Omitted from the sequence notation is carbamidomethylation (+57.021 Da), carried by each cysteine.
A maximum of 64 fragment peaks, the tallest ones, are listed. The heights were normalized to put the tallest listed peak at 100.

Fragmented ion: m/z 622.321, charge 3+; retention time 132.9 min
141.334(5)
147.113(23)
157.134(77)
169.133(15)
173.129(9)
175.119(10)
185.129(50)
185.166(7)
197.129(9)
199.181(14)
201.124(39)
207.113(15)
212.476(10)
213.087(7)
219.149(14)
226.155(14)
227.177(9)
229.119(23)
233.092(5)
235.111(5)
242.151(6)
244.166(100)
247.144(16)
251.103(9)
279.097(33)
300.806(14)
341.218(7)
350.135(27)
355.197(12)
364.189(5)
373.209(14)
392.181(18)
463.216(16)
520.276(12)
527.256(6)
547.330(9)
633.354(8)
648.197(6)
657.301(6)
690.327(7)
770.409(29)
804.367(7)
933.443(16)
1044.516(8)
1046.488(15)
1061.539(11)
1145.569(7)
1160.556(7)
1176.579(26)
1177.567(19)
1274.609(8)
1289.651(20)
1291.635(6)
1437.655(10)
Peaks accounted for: y(1) (147.113) | a(2) (157.134) | b(2) (185.129) | internal IL-CO (199.181) | internal DI-CO (201.124) | y(2)-H2O (226.155) | internal IL (227.177) | internal DI (229.119) | y(2) (244.166) | internal YD-CO (251.103) | internal YD (279.097) | internal AYD (350.135) | y(3)-H2O (355.197) | y(3) (373.209) | internal YDI (392.181) | b(4) (463.216) | y(4) (520.276) | y(5) (633.354) | y(6) (770.409) | y(8)-NH3 (1044.516) | y(8) (1061.539) | y(9) (1176.579) | y(10) (1289.651)
Potential peptides:
#1 LAYDILDQYHIFEPK: 99%
Formula: C89H129N19O25; Calculated mass: 1863.9407 Da; Explained intensity: 67%; Backbone bonds with an ion: 11 of 14; Neutral mass: 1863.941 Da

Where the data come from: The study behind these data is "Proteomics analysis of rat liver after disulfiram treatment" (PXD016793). Organism(s): Rattus norvegicus. Conditions of this sample: strain: Sprague-Dawley; material: liver; treatment: none (standard diet alone); dose: 0 mg/kg body weight; medium: standard diet; time: 12 weeks. The sample was digested using trypsin. These are HCD spectra acquired on Q Exactive.